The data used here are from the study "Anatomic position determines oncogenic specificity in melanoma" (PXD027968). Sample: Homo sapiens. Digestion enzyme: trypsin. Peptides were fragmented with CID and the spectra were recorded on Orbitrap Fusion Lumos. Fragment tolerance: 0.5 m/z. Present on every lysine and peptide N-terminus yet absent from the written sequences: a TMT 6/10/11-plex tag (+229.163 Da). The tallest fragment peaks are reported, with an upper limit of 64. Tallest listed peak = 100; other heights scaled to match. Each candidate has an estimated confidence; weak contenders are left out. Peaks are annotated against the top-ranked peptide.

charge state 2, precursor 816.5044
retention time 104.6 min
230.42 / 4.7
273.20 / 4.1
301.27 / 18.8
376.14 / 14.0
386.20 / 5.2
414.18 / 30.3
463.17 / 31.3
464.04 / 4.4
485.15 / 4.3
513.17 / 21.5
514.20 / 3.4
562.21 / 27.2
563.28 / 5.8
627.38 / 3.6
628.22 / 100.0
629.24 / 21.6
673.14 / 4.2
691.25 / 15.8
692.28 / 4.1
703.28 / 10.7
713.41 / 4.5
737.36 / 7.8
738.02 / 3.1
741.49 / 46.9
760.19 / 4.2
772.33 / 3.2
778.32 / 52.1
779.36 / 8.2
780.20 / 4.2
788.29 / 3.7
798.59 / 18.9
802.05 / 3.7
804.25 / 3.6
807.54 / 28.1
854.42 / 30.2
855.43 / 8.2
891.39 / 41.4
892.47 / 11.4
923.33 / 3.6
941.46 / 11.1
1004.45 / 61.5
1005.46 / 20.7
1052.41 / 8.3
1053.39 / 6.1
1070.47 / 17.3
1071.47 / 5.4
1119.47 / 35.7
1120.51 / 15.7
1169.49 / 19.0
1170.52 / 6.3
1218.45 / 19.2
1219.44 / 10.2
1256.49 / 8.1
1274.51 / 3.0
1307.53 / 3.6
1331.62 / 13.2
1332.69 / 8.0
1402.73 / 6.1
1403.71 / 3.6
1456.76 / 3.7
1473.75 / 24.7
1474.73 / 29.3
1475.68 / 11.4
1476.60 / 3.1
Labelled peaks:
376.14,y1
463.17,y2
562.21,y3
691.25,y4
778.32,y5
891.39,y6
1004.45,y7
1119.47,y8
1218.45,y9
1331.62,y10
414.18,b2
513.17,b3
628.22,b4
741.49,b5
854.42,b6
941.46,b7
1070.47,b8
1169.49,b9
1256.49,b10
923.33,b7-H2O
1052.41,b8-H2O
273.20,a1
386.20,a2
485.15,a3
713.41,a5
807.54,prec-H2O^2+
464.04,y2 isotope
514.20,b3 isotope
563.28,y3 isotope
629.24,b4 isotope
692.28,y4 isotope
779.36,y5 isotope
855.43,b6 isotope
892.47,y6 isotope
1005.46,y7 isotope
1053.39,b8-H2O isotope
1071.47,b8 isotope
1120.51,y8 isotope
1170.52,b9 isotope
1219.44,y9 isotope
1332.69,y10 isotope
Call: ALVDILSEVSK
How sure: 0.99
Modified residues: only the fixed ones
Chemical formula: C68[13C]8H132N14[15N]2O22
Calculated monoisotopic mass: 1630.9911 Da
Mass error: +1.9 ppm
Backbone bonds with an ion: 10 of 10